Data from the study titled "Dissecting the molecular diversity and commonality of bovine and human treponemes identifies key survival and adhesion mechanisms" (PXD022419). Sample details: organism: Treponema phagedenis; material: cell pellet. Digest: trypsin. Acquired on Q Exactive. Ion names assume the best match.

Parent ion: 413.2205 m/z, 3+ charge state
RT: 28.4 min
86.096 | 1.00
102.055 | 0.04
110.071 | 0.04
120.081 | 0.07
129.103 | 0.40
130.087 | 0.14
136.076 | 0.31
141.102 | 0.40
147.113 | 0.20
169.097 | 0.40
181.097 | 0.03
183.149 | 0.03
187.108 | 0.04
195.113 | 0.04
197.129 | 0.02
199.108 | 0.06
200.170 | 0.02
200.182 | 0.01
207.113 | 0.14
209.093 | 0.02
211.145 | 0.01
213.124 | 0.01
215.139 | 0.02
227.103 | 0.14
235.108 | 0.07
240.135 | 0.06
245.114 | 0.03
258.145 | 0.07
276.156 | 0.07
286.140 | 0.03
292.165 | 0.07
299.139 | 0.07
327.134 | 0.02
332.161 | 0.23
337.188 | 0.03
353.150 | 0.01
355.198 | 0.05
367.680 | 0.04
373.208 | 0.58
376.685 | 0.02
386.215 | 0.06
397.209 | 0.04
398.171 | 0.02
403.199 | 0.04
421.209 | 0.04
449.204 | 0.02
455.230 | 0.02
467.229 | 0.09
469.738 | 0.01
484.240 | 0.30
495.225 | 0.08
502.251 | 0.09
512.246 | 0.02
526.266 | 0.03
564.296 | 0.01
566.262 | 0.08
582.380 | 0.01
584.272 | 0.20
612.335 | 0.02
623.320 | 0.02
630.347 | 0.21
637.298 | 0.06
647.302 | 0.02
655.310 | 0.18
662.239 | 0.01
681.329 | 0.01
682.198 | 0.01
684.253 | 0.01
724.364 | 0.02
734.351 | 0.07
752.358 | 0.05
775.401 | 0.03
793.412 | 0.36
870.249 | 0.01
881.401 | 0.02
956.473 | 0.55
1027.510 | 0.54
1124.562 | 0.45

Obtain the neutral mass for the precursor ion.
1236.640 Da, which is the difference m/z − 1.00728 multiplied by 3.

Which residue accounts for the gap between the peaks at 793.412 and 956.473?
Peak-to-peak difference 163.061; matches tyrosine (Y), residue mass 163.063.

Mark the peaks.
147.11: y1, 276.16: y2, 373.21: y3, 187.11: y3(2+), 502.25: y4, 630.35: y5, 793.41: y6, 397.21: y6(2+), 956.47: y7, 1027.51: y8, 1124.56: y9, 211.15: b2, 129.10: y1-H2O, 130.09: y1-NH3, 258.15: y2-H2O, 355.20: y3-H2O, 484.24: y4-H2O, 612.34: y5-H2O, 775.40: y6-H2O, 469.74: y7-H2O(2+), 183.15: a2, 141.10: internal PA-CO, 169.10: internal PA, 199.11: internal EP-CO, 207.11: internal AY-CO, 209.09: internal EP-H2O, 227.10: internal EP, 235.11: internal AY, 292.17: internal YK, 299.14: internal YY-CO, 327.13: internal YY, 332.16: internal PAY, 398.17: internal AYY, 403.20: internal YKE-H2O, 421.21: internal YKE, 455.23: internal YYK, 495.23: internal PAYY, 526.27: internal AYYK, 584.27: internal YYKE, 623.32: internal PAYYK, 752.36: internal PAYYKE, 86.10: imm L/I, 102.06: imm E, 136.08: imm Y

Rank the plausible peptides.
LPAYYKEPEK [very high, 99%]

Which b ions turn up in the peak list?
b2.

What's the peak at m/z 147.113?
Identity of m/z 147.113: y1 - the last residue (K), charge 1+.